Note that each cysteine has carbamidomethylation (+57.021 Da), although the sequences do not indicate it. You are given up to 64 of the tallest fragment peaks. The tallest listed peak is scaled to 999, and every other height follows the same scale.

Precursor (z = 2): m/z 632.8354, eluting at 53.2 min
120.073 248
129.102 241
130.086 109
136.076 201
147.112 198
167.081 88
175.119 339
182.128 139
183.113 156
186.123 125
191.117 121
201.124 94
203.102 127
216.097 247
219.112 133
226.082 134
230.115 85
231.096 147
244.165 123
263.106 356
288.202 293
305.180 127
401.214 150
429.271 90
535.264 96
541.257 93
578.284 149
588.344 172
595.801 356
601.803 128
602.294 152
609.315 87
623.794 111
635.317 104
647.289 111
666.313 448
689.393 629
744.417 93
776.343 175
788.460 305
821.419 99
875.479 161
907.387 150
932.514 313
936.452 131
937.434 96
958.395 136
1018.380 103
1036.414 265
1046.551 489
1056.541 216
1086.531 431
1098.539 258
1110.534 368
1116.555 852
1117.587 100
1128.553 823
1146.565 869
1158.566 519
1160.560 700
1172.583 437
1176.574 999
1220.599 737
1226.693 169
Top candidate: FANGSVTTAQLR
How sure: 99%
Other candidates: none
PTMs: none
Matched intensity: 17%
Bond coverage: 8 of 11
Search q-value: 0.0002
Precursor neutral mass: 1263.656 Da
Peak identities:
175.119  y1
191.117  a2
219.112  b2
288.202  y2
588.344  y5
689.393  y6
788.460  y7
932.514  y9
1046.551  y10
1117.587  y11

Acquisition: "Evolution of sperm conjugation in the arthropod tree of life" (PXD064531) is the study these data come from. Recorded for this sample: organism: Cuerna striata; material: spermatostyles (pooled from several males); extract: SDS-PAGE gel slice, in-gel tryptic digest; fraction: gel slice 3. The protease here was trypsin. Source instrument: Orbitrap Fusion Lumos.